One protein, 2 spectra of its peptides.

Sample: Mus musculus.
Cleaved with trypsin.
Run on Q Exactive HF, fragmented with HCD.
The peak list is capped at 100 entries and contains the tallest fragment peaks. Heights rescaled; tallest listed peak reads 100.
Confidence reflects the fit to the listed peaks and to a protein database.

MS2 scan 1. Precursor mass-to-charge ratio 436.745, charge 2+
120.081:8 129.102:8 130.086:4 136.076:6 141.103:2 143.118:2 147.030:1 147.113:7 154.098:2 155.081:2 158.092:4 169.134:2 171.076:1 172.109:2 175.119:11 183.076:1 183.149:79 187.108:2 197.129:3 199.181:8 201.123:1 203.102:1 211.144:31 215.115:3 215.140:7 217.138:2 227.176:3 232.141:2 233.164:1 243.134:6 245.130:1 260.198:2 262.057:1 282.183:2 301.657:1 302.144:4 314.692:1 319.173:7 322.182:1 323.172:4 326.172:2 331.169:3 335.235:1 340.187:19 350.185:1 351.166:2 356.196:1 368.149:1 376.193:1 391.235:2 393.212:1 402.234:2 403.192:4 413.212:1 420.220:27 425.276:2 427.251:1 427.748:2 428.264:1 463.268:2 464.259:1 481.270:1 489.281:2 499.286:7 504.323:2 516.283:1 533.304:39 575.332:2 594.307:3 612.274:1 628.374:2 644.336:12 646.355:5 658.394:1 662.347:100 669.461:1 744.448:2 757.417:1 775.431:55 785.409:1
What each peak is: 662.35 (y6+), 183.15 (a2+), 775.43 (y7+), 533.30 (y5+), 211.14 (b2+), 420.22 (y4+), 340.19 (b3+), 644.34 (y6-H2O+), 175.12 (y1+), 319.17 (y3+), 215.14 (internal-IT), 243.13 (internal-LE), 158.09 (y1-NH3+), 302.14 (y3-NH3+), 403.19 (y4-NH3+), 197.13 (internal-IT-H2O), 215.12 (y2-NH3+), 232.14 (y2+), 757.42 (y7-H2O+)
Call: PLEITSGR
Certainty: firm

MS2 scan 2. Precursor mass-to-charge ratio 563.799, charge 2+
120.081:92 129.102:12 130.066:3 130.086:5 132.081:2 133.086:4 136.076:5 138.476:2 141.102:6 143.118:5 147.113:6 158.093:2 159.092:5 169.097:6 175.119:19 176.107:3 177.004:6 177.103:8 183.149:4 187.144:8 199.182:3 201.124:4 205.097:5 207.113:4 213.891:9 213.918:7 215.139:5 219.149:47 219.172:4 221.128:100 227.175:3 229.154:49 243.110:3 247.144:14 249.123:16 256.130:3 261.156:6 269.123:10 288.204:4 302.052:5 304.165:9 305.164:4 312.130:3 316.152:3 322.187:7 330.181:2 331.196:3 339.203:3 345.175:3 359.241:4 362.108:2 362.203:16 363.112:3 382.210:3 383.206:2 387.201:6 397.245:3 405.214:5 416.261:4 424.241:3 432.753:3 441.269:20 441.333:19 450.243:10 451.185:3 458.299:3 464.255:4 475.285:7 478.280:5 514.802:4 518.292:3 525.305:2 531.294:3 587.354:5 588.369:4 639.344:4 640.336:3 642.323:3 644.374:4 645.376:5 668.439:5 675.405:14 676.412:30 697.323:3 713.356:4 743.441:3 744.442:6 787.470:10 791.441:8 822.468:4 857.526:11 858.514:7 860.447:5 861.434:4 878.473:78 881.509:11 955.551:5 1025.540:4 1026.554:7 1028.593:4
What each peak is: 221.13 (a2+), 120.08 (Imm-F), 878.47 (y7+), 676.41 (y5+), 175.12 (y1+), 249.12 (b2+), 450.24 (y3+), 791.44 (y6+), 322.19 (y2+), 1025.54 (y8+), 305.16 (y2-NH3+), 227.18 (internal-LL), 451.19 (b4+), 316.15 (internal-SDL), 199.18 (internal-LL-CO), 158.09 (y1-NH3+)
Call: TFSDLLQFR
Certainty: firm

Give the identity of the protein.
Myosin IF (Myo1f, Q8CG29).

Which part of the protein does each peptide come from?
TFSDLLQFR (870-878), PLEITSGR (968-975).

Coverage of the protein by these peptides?
A total of 17 of 1098 residues (2%).